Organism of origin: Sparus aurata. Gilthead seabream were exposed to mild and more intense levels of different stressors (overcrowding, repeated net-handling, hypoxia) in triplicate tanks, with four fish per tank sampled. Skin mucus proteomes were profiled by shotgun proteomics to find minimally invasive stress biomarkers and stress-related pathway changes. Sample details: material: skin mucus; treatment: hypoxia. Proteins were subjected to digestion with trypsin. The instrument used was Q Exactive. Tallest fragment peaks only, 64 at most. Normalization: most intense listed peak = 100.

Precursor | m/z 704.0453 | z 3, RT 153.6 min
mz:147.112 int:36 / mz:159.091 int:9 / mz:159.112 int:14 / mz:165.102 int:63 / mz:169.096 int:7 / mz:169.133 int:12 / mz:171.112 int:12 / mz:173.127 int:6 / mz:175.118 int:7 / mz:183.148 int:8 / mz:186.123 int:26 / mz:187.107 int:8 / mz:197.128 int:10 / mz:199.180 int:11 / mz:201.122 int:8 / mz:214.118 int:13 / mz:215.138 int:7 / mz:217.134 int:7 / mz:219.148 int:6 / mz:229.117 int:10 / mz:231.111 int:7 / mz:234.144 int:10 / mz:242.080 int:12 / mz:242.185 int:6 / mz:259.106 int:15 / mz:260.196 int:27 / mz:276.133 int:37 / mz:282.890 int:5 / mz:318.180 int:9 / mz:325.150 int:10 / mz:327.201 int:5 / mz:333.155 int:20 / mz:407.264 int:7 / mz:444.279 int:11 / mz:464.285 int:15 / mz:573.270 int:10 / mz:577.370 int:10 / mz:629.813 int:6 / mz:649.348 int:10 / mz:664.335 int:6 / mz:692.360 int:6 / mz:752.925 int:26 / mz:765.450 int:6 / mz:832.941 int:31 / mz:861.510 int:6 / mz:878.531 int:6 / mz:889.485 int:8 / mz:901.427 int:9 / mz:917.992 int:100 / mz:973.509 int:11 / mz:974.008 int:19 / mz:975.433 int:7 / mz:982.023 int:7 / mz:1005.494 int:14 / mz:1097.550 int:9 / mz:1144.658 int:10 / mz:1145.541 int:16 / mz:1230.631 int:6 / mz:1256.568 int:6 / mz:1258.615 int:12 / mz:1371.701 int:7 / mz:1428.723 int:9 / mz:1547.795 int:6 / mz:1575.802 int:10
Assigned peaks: 147.112 = y(1) | 169.133 = int(PV-28) | 171.112 = int(GL) | 197.128 = int(PV) | 201.122 = int(VE-28) | 229.117 = int(VE) | 242.185 = y(2)-18 | 259.106 = b(2)-17 | 260.196 = y(2) | 276.133 = b(2) | 318.180 = int(LGF) | 333.155 = b(3) | 407.264 = y(3) | 464.285 = y(4) | 577.370 = y(5) | 752.925 = y(13)^2 | 832.941 = y(14)^2 | 889.485 = y(15)^2 | 917.992 = y(16)^2 | 982.023 = y(17)^2 | 1144.658 = y(10) | 1145.541 = b(10)-17
Suggested sequence: FQGLC[Carbamidomethyl]GFRPVEEILGFLK
How sure: 0.99
Other possibilities: none
Modifications: carbamidomethylation on C5
Calculated mass: 2109.1081 Da
Explained intensity: 50%
Organism: Sparus aurata
Observed mass: 2109.114 Da
Residues the ladder does not order: G6-R8, P9-I13